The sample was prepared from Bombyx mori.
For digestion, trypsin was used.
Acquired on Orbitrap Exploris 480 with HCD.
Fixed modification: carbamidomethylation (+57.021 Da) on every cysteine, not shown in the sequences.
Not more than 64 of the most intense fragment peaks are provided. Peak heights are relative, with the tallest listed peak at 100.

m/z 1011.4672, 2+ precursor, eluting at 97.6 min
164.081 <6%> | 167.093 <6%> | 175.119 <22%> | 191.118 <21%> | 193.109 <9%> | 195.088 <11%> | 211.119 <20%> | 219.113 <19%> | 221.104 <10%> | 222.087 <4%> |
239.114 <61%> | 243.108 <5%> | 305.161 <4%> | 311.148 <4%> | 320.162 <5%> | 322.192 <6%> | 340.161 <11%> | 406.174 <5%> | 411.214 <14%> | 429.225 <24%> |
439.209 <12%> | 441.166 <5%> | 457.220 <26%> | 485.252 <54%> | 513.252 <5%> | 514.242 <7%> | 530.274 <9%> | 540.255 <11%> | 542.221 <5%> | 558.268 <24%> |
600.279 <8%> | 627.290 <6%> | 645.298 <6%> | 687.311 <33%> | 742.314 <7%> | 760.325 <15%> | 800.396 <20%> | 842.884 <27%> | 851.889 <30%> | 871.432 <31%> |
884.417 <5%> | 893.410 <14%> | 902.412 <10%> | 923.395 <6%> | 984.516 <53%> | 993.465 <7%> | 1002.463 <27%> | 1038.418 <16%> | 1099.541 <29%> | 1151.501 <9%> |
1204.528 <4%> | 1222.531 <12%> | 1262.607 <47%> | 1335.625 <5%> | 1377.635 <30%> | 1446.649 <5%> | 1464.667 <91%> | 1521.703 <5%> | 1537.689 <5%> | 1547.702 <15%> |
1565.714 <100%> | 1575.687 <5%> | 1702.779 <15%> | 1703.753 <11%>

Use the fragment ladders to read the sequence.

Precursor neutral mass is 2020.920 Da (m/z 1011.4672, charge state 2+).

y series | from C-terminus | start H2O + H+ (19.018):
y1 175.119: +156.101 = R
y2 322.192: +147.073 = F
y3 485.252: +163.060 = Y
y4 600.279: +115.027 = D
y5 687.311: +87.032 = S
y6 800.396: +113.085 = L/I
y7 871.432: +71.036 = A
y8 984.516: +113.084 = L/I
y9 1099.541: +115.025 = D
y10 1262.607: +163.066 = Y
y11 1377.635: +115.028 = D
y12 1464.667: +87.032 = S
y13 1565.714: +101.047 = T
y14 1702.779: +137.065 = H
From: last y ion; to: whole peptide (MH+); difference: 319.15 = maybe R + Y; order not shown

The b ladder begins at 1.007 (a proton) and is read from the N-terminus:
b2 219.113: +218.106 = maybe A + F; order not shown
b3 320.162: +101.049 = T
b4 457.220: +137.058 = H
b5 558.268: +101.048 = T
b6 645.298: +87.030 = S
b7 760.325: +115.027 = D
b8 923.395: +163.070 = Y
b9 1038.418: +115.023 = D
b10 1151.501: +113.083 = L/I
b11 1222.531: +71.030 = A
b12 1335.625: +113.094 = L/I
b14 1537.689: +202.064 = maybe A + M, or D + S; order not shown
The last b ion falls 466.23 short of MH+ minus water, which corresponds to a gap (residues unknown)

Putting the steps together: <218.106>THTSDYDLALSDYFR. This is not a full sequence. Each L may be isoleucine.

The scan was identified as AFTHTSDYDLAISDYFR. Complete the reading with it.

- AF: calculated 218.106, observed 218.106
The peptide's calculated mass is 2020.917 Da.

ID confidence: 0.99
What each peak is: 175.12 [y(1)+], 191.12 [a(2)+], 211.12 [internal-TH-CO], 219.11 [b(2)+], 221.10 [internal-TH-H2O], 239.11 [internal-TH], 305.16 [y(2)-NH3+], 320.16 [b(3)+], 322.19 [y(2)+], 340.16 [internal-THT], 429.23 [a(4)+], 439.21 [b(4)-H2O+], 457.22 [b(4)+], 485.25 [y(3)+], 530.27 [a(5)+], 540.26 [b(5)-H2O+], 558.27 [b(5)+], 600.28 [y(4)+], 627.29 [b(6)-H2O+], 645.30 [b(6)+], 687.31 [y(5)+], 742.31 [b(7)-H2O+], 760.33 [b(7)+], 800.40 [y(6)+], 842.88 [y(14)-H2O++], 851.89 [y(14)++], 871.43 [y(7)+], 893.41 [y(15)-H2O++], 902.41 [y(15)++], 923.40 [b(8)+], 984.52 [y(8)+], 1002.46 [p-H2O++], 1038.42 [b(9)+], 1099.54 [y(9)+], 1151.50 [b(10)+], 1204.53 [b(11)-H2O+], 1222.53 [b(11)+], 1262.61 [y(10)+], 1335.63 [b(12)+], 1377.64 [y(11)+], 1446.65 [y(12)-H2O+], 1464.67 [y(12)+], 1537.69 [b(14)+], 1547.70 [y(13)-H2O+], 1565.71 [y(13)+], 1702.78 [y(14)+]